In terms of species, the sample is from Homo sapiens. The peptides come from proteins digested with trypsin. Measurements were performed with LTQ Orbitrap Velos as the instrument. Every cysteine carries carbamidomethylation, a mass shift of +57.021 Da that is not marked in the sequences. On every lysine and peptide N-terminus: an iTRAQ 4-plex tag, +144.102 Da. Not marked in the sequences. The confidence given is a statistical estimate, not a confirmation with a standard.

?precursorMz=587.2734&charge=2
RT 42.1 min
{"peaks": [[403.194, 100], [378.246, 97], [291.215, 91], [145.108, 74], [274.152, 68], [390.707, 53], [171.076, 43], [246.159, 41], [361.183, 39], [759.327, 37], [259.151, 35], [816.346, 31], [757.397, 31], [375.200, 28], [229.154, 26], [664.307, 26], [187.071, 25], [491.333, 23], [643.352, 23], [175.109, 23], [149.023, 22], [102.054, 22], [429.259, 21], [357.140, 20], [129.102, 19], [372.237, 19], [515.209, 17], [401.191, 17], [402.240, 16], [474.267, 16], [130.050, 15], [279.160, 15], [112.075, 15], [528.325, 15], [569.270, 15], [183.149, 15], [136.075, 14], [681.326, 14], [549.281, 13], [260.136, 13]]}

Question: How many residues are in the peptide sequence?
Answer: Peptide length = 10 residues.

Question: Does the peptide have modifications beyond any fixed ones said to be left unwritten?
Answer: No, there is none to report.

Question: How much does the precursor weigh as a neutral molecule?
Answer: Result 1172.532 Da; calc: (m/z − 1.00728) × 2.

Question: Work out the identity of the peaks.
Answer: 102.05 = E immonium; 145.11 = whole tag; 229.15 = y2; 246.16 = a1; 274.15 = b1; 357.14 = internal PSGD; 375.20 = a2; 403.19 = b2; 569.27 = b4-H2O; 759.33 = b6; 816.35 = b7

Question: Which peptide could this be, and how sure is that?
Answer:
1) EEPSGDGELP, probability 99%